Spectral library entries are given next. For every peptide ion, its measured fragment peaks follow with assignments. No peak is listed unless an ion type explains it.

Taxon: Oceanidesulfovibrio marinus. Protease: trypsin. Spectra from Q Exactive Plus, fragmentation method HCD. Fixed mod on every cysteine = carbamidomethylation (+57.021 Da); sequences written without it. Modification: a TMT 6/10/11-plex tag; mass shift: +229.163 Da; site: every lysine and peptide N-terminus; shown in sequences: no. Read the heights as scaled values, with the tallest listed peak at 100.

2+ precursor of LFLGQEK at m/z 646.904
- 101.071 3 <immonium Q>
- 102.055 5 <immonium E>
- 120.081 17 <immonium F>
- 230.170 100 <whole tag>
- 315.258 24 <a1>
- 343.253 63 <b1>
- 376.275 45 <y1>
- 462.327 5 <a2>
- 490.321 48 <b2>
- 505.317 11 <y2>
- 575.411 3 <a3>
- 603.405 23 <b3>
- 633.375 8 <y3>
- 660.427 6 <b4>
- 690.397 38 <y4>
- 788.491 7 <b5>
- 803.481 22 <y5>
- 917.532 10 <b6>
- 950.549 36 <y6>
ID confidence: 99%

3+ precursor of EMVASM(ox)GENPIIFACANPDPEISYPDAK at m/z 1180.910
- 120.081 4 <immonium F>
- 133.043 7 <immonium C(cam)>
- 183.149 35 <internal PI-CO>
- 199.107 3 <internal PE-CO>
- 204.080 3 <internal AC-CO>
- 211.144 14 <internal PI>
- 212.103 7 <internal NP>
- 213.087 8 <internal PD>
- 219.113 2 <internal FA>
- 227.102 19 <internal PE>
- 230.170 5 <whole tag>
- 232.075 13 <internal AC>
- 261.160 4 <internal IF>
- 301.114 6 <internal GEN>
- 303.112 3 <internal ACA>
- 324.228 10 <internal PII>
- 325.186 4 <internal NPI>
- 327.129 3 <internal NPD>
- 340.186 16 <internal PEI>
- 342.129 2 <internal DPE>
- 346.117 15 <internal CAN>
- 359.211 3 <b1>
- 376.275 15 <y1>
- 379.143 9 <internal FAC>
- 417.154 5 <internal ACAN>
- 427.216 3 <internal PEIS>
- 439.182 10 <internal PDPE>
- 447.312 44 <y2>
- 450.179 3 <internal FACA>
- 471.297 3 <internal PIIF>
- 490.252 5 <b2>
- 552.266 8 <internal PDPEI>
- 562.338 4 <y3>
- 589.321 13 <b3>
- 590.285 2 <internal PEISY>
- 624.838 12 <y9 2+>
- 639.298 3 <internal PDPEIS>
- 659.392 100 <y4>
- 730.877 9 <y11 2+>
- 731.379 9 <y11 2+ isotope>
- 747.391 7 <b5>
- 822.456 18 <y5>
- 887.446 2 <b7-CH4SO>
- 894.426 9 <b6>
- 909.487 39 <y6>
- 951.452 3 <b7>
- 1022.571 9 <y7>
- 1080.490 13 <b8>
- 1130.535 8 <b9-CH4SO>
- 1166.542 2 <a9>
- 1177.508 3 <b9-NH3>
- 1194.534 42 <b9>
- 1248.667 34 <y9>
- 1363.692 4 <y10>
- 1376.673 2 <a11>
- 1404.669 11 <b11>
- 1453.761 3 <b12-CH4SO>
- 1460.747 25 <y11>
- 1517.753 12 <b12>
- 1574.791 3 <y12>
- 1575.795 3 <y12 isotope>
- 1664.826 3 <b13>
- 1735.860 2 <b14>
ID confidence: 99%